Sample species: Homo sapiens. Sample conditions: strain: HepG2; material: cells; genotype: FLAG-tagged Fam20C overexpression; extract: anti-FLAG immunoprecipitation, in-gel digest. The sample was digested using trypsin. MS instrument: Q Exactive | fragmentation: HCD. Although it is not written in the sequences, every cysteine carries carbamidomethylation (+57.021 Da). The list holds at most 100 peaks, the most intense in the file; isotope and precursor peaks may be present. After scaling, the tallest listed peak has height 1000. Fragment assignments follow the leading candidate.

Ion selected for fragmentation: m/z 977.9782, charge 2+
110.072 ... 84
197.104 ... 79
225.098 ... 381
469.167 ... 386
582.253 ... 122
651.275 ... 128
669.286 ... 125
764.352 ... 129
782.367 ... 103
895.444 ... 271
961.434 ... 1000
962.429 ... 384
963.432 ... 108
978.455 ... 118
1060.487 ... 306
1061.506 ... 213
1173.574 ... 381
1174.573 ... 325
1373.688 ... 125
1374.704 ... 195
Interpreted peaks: y(7) 961.434; y(8) 1060.487; y(9) 1173.574; y(11) 1373.688; b(2) 225.098; b(4) 469.167; b(5) 582.253; b(6) 669.286; b(7) 782.367; b(8) 895.444; b(6)-18 651.275; b(7)-18 764.352; a(2) 197.104; imm(H) 110.072; y(7) M+1 962.429; y(7) M+2 963.432; y(9) M+1 1174.573
ID: SHDELSILVPLQQCCR 0.90
Modifications: only the fixed ones
Chemical formula: C81H135N25O27S2
Calculated monoisotopic mass: 1953.9401 Da
Error: +0.9 ppm
Backbone bonds with an ion: 7 of 15
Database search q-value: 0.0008
Protein match: Extracellular serine/threonine protein kinase FAM20C (FAM20C, Q8IXL6)
Residues: 487-502
Observed mass: 1953.942 Da